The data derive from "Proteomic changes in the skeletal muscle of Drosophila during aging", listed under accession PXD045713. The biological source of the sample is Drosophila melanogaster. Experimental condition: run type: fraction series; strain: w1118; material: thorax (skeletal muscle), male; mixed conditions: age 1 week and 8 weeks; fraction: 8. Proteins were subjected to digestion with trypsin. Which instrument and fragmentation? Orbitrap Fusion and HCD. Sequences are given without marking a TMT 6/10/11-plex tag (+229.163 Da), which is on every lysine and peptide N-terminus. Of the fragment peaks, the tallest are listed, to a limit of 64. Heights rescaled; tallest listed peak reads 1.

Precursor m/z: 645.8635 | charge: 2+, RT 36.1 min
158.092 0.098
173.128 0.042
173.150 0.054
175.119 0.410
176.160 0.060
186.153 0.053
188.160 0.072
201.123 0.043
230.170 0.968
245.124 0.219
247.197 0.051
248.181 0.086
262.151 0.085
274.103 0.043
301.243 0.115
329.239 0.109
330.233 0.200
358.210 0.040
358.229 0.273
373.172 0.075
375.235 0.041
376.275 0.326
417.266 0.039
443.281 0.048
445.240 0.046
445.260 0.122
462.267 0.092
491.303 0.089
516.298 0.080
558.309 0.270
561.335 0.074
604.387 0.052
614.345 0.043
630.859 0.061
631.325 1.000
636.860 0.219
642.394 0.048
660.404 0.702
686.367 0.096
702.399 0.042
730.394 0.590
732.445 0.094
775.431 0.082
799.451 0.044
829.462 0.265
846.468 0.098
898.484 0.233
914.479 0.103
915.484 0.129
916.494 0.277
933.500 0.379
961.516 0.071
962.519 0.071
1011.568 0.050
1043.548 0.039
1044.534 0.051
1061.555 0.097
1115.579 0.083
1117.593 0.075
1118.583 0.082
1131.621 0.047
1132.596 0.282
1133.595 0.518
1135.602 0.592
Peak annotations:
y1-NH3	158.092
SI-CO internal	173.128
y1	175.119
SI internal	201.123
cleaved tag	230.170
y2-NH3	245.124
y2	262.151
SAD internal	274.103
a1	330.233
y3-NH3	358.210
b1	358.229
SADV internal	373.172
y3	375.235
a2	417.266
y4-NH3	445.240
b2	445.260
y4	462.267
b3	516.298
y5	561.335
b4	631.325
p-H2O 2+	636.860
y6-H2O	642.394
y6	660.404
a5	702.399
b5	730.394
y7	775.431
b6	829.462
y8	846.468
b7-H2O	898.484
y9-H2O	915.484
b7	916.494
y9	933.500
b8-H2O	1011.568
Best match: QSADVVSISR, secure, 99%
Mods: only the fixed ones
Chemical formula: C51[13C]4H96N15[15N]O19
Cleavages seen: 9 of 9
Protein's organism: Drosophila melanogaster